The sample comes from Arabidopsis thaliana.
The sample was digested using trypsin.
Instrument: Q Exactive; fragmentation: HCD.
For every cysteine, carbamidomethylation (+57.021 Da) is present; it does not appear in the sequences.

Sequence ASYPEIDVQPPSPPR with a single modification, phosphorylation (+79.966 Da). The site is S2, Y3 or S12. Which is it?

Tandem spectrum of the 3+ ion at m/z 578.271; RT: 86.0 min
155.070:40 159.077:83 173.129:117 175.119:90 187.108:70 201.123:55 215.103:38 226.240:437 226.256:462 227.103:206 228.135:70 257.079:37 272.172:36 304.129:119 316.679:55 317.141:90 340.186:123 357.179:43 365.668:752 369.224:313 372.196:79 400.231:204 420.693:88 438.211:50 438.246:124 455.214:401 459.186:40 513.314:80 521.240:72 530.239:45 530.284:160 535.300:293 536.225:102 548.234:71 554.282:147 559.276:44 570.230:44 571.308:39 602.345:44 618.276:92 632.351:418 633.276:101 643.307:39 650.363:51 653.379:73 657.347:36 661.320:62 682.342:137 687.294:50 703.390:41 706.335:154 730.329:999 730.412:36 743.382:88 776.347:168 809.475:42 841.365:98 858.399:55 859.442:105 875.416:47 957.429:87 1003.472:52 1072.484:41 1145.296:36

The site is S12, that is, ASYPEIDVQPPS(+79.97)PPR. There is a fit between y6++ at 365.668, y6 at 730.329 and b7 at 776.347 and S12, and none between y6++ at 365.668, y6 at 730.329 and b7 at 776.347 and Y3. y6++ at 365.668, y6 at 730.329 and b7 at 776.347: consistent with S12, not with S2.

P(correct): 0.99
Peak identities:
b2	159.077
y1	175.119
internal-DV-CO	187.108
internal-DV	215.103
internal-PE	227.103
internal-VQ	228.135
y2	272.172
b3-H2O	304.129
y6-H3PO4++	316.679
y5++	317.141
internal-PEI	340.186
y6++	365.668
y3	369.224
y7-H2O++	420.693
y4-H3PO4	438.246
internal-PEID	455.214
y5-H3PO4	535.300
y4	536.225
b5	548.234
internal-PEIDV	554.282
y6-H3PO4	632.351
y5	633.276
b6-H2O	643.307
y12-H3PO4++	657.347
b6	661.320
internal-PEIDVQ	682.342
y12++	706.335
y6	730.329
b7	776.347
y7-NH3	841.365
b8	875.416
b9	1003.472
y9	1072.484